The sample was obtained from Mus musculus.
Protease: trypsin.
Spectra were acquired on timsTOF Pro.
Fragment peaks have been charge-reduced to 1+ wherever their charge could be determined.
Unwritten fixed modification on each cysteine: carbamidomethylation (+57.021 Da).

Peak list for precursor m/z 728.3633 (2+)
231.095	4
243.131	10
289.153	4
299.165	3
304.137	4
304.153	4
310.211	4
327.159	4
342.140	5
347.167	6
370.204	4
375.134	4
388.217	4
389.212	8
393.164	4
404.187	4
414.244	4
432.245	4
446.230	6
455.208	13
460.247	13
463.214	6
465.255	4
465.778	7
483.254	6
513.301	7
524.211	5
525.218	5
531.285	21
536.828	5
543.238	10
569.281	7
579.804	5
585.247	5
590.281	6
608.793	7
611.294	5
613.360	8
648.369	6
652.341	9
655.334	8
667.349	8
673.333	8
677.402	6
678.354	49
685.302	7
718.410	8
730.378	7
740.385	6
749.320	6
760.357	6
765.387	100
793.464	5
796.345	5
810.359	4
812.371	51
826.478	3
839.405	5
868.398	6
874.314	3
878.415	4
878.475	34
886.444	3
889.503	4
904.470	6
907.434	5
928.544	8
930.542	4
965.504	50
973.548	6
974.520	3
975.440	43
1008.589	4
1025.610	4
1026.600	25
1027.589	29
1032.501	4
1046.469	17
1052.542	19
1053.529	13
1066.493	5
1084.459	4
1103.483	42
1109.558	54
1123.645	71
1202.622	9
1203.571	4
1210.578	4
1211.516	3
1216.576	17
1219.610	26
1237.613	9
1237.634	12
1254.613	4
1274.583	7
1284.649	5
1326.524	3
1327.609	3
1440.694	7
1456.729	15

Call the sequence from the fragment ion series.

Neutral mass 1454.712 Da (precursor m/z 728.3633, 2+).

The y ions, taken from the C-terminus, build up from water plus a proton (19.018):
y? 389.212: +370.194 = residues left unassigned
y? 460.247: +71.035 = A
y? 531.285: +71.038 = A
y? 678.354: +147.069 = F
y? 765.387: +87.033 = S
y? 878.475: +113.088 = L/I
y? 965.504: +87.029 = S
y? 1052.542: +87.038 = S
y? 1109.558: +57.016 = G
y? 1237.613: +128.055 = Q
MH+ exceeds the last y ion by 218.11, corresponding to a gap that fits A + F (order open)

b series, reading in from the N-terminus, initial value a proton (1.007):
b? 347.167: +346.160 = residues left unassigned
b? 404.187: +57.020 = G

Sequence with mass gaps: [218.11]QGSSLSFAA[370.194]. Any L could be I.

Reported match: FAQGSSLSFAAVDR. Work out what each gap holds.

The gap of 218.11 is FA, calculated 218.106.
The gap of 370.194 is VDR, calculated 370.196.
Calculated mass 1454.715 Da; observed 1454.712 Da.

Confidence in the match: 99%
Identified fragments: y7 (765.387), y11 (1109.558), y9 (965.504), y6 (678.354), y8 (878.475), y12-H2O (1219.610), y5 (531.285), y10 (1052.542), y4 (460.247), y12 (1237.613), y3 (389.212), b7-H2O (673.333), b8-H2O (760.357), b3 (347.167), y9^2 (483.254), b9-H2O (907.434), b4 (404.187)